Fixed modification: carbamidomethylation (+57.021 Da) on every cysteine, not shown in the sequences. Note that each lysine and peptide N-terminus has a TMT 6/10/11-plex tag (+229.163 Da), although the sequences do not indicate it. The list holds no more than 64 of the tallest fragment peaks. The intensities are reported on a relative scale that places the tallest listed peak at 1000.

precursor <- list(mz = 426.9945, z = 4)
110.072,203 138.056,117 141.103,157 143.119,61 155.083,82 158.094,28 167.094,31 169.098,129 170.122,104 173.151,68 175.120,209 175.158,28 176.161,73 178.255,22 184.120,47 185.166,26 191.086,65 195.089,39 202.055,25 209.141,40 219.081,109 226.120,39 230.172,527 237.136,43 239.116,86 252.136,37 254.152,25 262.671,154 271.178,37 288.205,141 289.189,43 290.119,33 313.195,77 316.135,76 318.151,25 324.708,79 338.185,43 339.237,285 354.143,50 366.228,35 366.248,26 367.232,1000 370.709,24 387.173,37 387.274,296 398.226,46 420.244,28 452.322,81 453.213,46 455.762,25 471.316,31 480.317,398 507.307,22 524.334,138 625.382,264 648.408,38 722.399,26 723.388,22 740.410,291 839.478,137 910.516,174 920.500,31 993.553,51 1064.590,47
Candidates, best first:
- HIPAM[Oxidation]AVDTHVLR (near certain)
Monoisotopic mass: 1703.9344 Da
Precursor mass error: +8.5 ppm
Bond coverage: 12 of 12
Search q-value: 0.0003
Source protein: Endonuclease III (nth, B8G019)
Protein positions: 129-141
Taxon: Desulfitobacterium hafniense
Observed mass: 1703.949 Da
Order not shown by the fragments: none
Annotated peaks: 110.072 immonium H | 141.103 PA-CO internal | 158.094 y1-NH3 | 169.098 PA internal | 175.120 y1 | 184.120 b1++ | 191.086 AM[Oxidation]-CO internal | 209.141 HV-CO internal | 219.081 AM[Oxidation] internal | 230.172 whole tag | 237.136 HV internal | 239.116 TH internal | 262.671 y4++ | 271.178 y2-NH3 | 288.205 y2 | 289.189 b3++ | 290.119 AM[Oxidation]A internal | 313.195 y5++ | 316.135 PAM[Oxidation] internal | 318.151 M[Oxidation]AV internal | 324.708 b4++ | 338.185 THV internal | 339.237 a1 | 354.143 DTH internal | 367.232 b1 | 370.709 y6++ | 387.173 PAM[Oxidation]A internal | 387.274 y3 | 398.226 b5++ | 420.244 y7++ | 452.322 a2 | 453.213 VDTH internal | 455.762 y8++ | 480.317 b2 | 507.307 y4-NH3 | 524.334 y4 | 625.382 y5 | 648.408 b4 | 722.399 y6-H2O | 723.388 y6-NH3 | 740.410 y6 | 839.478 y7 | 910.516 y8 | 993.553 y9-CH4SO | 1064.590 y10-CH4SO

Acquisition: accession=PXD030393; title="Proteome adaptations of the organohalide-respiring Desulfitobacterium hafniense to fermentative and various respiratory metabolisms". Derived from Desulfitobacterium hafniense DCB-2. The sample: strain: DCB-2; material: cells; extract: OFF-Gel peptide fraction; fraction: 10. Protease for the digest: trypsin. The spectra come from Orbitrap Fusion Lumos, and fragmentation was by HCD.